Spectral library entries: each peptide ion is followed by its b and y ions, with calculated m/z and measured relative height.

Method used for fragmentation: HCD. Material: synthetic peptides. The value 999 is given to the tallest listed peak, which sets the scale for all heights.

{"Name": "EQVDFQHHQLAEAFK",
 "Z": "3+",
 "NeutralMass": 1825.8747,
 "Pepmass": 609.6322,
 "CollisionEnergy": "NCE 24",
 "mz_values": [147.113, 258.108, 294.181, 357.177, 365.218, 403.724, 472.204, 472.253, 494.261, 511.228, 540.783, 565.298, 575.257, 604.812, 631.799, 667.318, 678.346, 731.839, 735.860, 747.331, 767.358, 785.394, 806.441, 840.892, 849.423, 884.390, 943.500, 1021.449, 1080.558],
 "intensity_values": [57, 198, 33, 28, 48, 7, 2, 61, 14, 7, 137, 44, 11, 93, 9, 4, 291, 26, 865, 3, 33, 999, 40, 45, 12, 7, 29, 2, 13],
 "ann": ["y1", "b2", "y2", "b3", "y3", "y7^2+", "b4", "y8^2+", "y4", "b8^2+", "y9^2+", "y5", "b9^2+", "y10^2+", "b10^2+", "b11^2+", "y11^2+", "b12^2+", "y12^2+", "b6", "b13^2+", "y13^2+", "y7", "b14^2+", "y14^2+", "b7", "y8", "b8", "y9"]}

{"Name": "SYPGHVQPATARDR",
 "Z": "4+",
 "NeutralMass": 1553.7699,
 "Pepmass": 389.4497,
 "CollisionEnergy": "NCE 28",
 "mz_values": [175.119, 251.103, 262.812, 309.670, 345.188, 384.207, 393.714, 403.215, 422.551, 435.565, 457.744, 469.230, 489.920, 507.278, 575.807, 604.318, 618.332, 786.422],
 "intensity_values": [120, 74, 17, 13, 33, 550, 255, 300, 7, 999, 208, 6, 13, 425, 143, 255, 8, 37],
 "ann": ["y1", "b2", "y7^3+", "y5^2+", "y6^2+", "y10^3+", "y7^2+", "y11^3+", "b12^3+", "y12^3+", "y8^2+", "b9^2+", "y13^3+", "y9^2+", "y10^2+", "y11^2+", "y5", "y7"]}

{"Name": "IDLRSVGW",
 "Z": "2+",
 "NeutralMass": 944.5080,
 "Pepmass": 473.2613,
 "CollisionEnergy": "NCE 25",
 "mz_values": [205.097, 229.118, 262.119, 342.202, 361.187, 371.216, 416.719, 448.219, 498.303, 585.336, 604.320, 684.404, 717.404, 741.425, 832.431],
 "intensity_values": [413, 280, 635, 16, 14, 13, 9, 16, 53, 58, 160, 661, 738, 642, 999],
 "ann": ["y1", "b2", "y2", "b3", "y3", "b7^2+", "y7^2+", "y4", "b4", "b5", "y5", "b6", "y6", "b7", "y7"]}

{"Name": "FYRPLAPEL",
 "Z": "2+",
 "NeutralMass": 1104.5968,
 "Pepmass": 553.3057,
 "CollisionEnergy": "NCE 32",
 "mz_values": [132.102, 261.145, 282.650, 311.139, 339.192, 358.197, 374.711, 423.237, 429.234, 467.240, 487.758, 564.293, 639.371, 677.377, 748.414, 795.472, 845.467, 958.536, 974.509],
 "intensity_values": [111, 33, 4, 12, 9, 318, 43, 50, 31, 131, 12, 18, 9, 125, 999, 64, 7, 29, 227],
 "ann": ["y1", "y2", "b4^2+", "b2", "b5^2+", "y3", "b6^2+", "b7^2+", "y4", "b3", "b8^2+", "b4", "y6", "b5", "b6", "y7", "b7", "y8", "b8"]}

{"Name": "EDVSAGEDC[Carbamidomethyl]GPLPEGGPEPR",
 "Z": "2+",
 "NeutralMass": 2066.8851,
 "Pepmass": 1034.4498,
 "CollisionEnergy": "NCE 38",
 "mz_values": [175.119, 245.077, 272.172, 344.145, 431.177, 498.267, 502.214, 555.289, 559.236, 612.310, 688.278, 741.353, 838.405, 951.489, 1048.542, 1105.564, 1265.594, 1380.621, 1509.664, 1566.685, 1637.722, 1724.754],
 "intensity_values": [106, 332, 766, 70, 26, 92, 14, 104, 15, 479, 9, 63, 999, 53, 272, 324, 249, 168, 50, 186, 64, 32],
 "ann": ["y1", "b2", "y2", "b3", "b4", "y4", "b5", "y5", "b6", "y6", "b7", "y7", "y8", "y9", "y10", "y11", "y12", "y13", "y14", "y15", "y16", "y17"]}

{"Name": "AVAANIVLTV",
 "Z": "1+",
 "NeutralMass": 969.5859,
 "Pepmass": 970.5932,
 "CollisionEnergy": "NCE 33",
 "mz_values": [171.113, 219.134, 242.150, 313.187, 332.218, 427.230, 540.314, 639.382, 752.466],
 "intensity_values": [192, 71, 425, 237, 13, 615, 999, 184, 25],
 "ann": ["b2", "y2", "b3", "b4", "y3", "b5", "b6", "b7", "b8"]}

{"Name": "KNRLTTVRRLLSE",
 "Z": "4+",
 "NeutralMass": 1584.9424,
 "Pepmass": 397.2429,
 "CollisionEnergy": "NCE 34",
 "mz_values": [148.060, 235.092, 413.598, 436.769, 448.609, 486.623, 487.293, 537.817, 594.359, 617.362],
 "intensity_values": [97, 48, 5, 9, 52, 999, 296, 65, 42, 7],
 "ann": ["y1", "y2", "b10^3+", "y7^2+", "y11^3+", "y12^3+", "y8^2+", "y9^2+", "y10^2+", "y5"]}

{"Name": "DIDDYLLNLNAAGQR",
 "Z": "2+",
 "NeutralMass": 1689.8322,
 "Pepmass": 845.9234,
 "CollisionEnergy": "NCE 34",
 "mz_values": [175.119, 229.118, 303.178, 344.145, 360.199, 431.236, 459.172, 478.767, 502.273, 616.316, 622.235, 729.400, 735.320, 843.443, 848.404, 956.527, 962.447, 1069.611, 1075.531, 1232.675, 1331.648, 1347.702, 1462.729],
 "intensity_values": [179, 485, 44, 250, 274, 254, 510, 4, 248, 547, 319, 392, 117, 993, 34, 999, 7, 514, 24, 131, 5, 67, 100],
 "ann": ["y1", "b2", "y2", "b3", "y3", "y4", "b4", "y9^2+", "y5", "y6", "b5", "y7", "b6", "y8", "b7", "y9", "b8", "y10", "b9", "y11", "b12", "y12", "y13"]}

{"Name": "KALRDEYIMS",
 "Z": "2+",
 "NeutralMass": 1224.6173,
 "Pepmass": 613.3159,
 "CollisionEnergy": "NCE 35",
 "mz_values": [106.050, 200.139, 237.090, 292.679, 313.223, 350.174, 357.201, 438.732, 469.325, 495.274, 560.795, 584.352, 713.394, 876.457, 913.408, 989.541, 1026.492, 1097.530, 1120.582],
 "intensity_values": [151, 25, 733, 36, 15, 15, 130, 781, 73, 571, 112, 127, 363, 999, 12, 706, 54, 84, 45],
 "ann": ["y1", "b2", "y2", "b5^2+", "b3", "y3", "b6^2+", "b7^2+", "b4", "b8^2+", "b9^2+", "b5", "b6", "b7", "y7", "b8", "y8", "y9", "b9"]}

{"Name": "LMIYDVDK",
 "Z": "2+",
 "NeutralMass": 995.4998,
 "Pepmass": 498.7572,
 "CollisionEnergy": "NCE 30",
 "mz_values": [147.113, 245.132, 262.140, 358.216, 361.208, 376.695, 442.215, 476.235, 639.298, 735.375, 752.383, 883.423],
 "intensity_values": [57, 334, 168, 17, 166, 18, 17, 180, 473, 3, 999, 316],
 "ann": ["y1", "b2", "y2", "b3", "y3", "y6^2+", "y7^2+", "y4", "y5", "b6", "y6", "y7"]}